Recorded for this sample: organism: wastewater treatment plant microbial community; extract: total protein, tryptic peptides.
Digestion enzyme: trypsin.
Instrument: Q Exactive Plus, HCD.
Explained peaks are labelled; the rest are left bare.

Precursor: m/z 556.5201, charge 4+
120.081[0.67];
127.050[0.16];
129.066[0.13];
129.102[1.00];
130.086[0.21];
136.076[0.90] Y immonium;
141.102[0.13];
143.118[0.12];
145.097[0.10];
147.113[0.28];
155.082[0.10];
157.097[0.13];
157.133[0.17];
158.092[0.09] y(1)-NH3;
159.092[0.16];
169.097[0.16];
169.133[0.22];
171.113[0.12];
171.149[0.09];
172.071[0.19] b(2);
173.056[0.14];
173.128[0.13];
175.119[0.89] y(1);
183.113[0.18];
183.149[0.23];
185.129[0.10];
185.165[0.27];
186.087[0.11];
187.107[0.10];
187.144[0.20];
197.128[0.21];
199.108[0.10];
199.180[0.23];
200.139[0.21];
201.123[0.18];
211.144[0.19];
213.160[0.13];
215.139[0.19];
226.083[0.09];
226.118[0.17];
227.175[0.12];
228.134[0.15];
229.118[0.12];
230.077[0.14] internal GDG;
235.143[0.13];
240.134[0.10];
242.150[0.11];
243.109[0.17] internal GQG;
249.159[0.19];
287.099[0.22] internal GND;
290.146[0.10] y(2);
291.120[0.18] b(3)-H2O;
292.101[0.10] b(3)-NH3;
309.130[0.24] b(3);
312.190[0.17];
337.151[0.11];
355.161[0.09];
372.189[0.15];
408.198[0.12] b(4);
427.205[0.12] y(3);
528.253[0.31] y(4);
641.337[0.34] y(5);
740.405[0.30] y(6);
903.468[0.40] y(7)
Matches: {"GNHVGDGQGVGNDIYVITHDR": "very likely, 85%", "another sequence or form": "long shot, 15%"}
Mods: none
Chemical formula: C93H143N31O33
Error: +2.2 ppm
Share of listed intensity explained: 36%
Cleavages seen: 10 of 20
Residues whose order the peaks leave open: G1-N2, G5-I14